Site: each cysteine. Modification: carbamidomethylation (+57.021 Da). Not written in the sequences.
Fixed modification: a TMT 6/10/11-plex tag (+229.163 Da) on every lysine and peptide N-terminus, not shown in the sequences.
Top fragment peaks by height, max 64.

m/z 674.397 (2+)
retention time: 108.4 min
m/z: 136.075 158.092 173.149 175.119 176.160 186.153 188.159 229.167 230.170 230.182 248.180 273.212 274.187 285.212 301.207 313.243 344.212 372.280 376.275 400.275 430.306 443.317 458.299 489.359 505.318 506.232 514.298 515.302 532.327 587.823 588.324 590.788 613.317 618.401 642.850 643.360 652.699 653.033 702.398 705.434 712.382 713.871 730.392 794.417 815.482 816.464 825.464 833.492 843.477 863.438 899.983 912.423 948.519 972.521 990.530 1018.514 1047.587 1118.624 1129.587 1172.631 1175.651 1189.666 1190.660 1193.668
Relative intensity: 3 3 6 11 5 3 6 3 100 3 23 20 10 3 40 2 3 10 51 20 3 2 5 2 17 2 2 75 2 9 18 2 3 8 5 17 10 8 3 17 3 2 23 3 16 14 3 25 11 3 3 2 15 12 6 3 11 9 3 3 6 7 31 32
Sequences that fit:
#1 AVDQSIEK - near certain, 99%
Modifications: only the fixed ones | Bond coverage: 7 of 7 | Organism: Homo sapiens | Observed mass: 1346.779 Da | Order not fixed by the main ion series: none
Assignments: {"y1": 376.275, "y2": 505.318, "y3": 618.401, "y4": 705.434, "y5": 833.492, "y6": 948.519, "y7": 1047.587, "b1": 301.207, "b2": 400.275, "b3": 515.302, "b4": 643.360, "b5": 730.392, "b6": 843.477, "b7": 972.521, "y4-18(2+)": 344.212, "y5-18": 815.482, "y5-17": 816.464, "b5-18": 712.382, "b6-18": 825.464, "a1": 273.212, "a2": 372.280, "a5": 702.398, "tag ion": 230.170}

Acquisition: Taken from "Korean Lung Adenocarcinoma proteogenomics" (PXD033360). Material from Homo sapiens was analysed. The sample: material: lung tissue; clinical group: never-smoker lung adenocarcinoma without EGFR or ALK alteration; extract: tryptic peptides, high-pH reversed-phase fraction, global proteome; fraction: 8. The peptides result from digestion with trypsin. The spectra come from Q Exactive, and fragmentation was by HCD.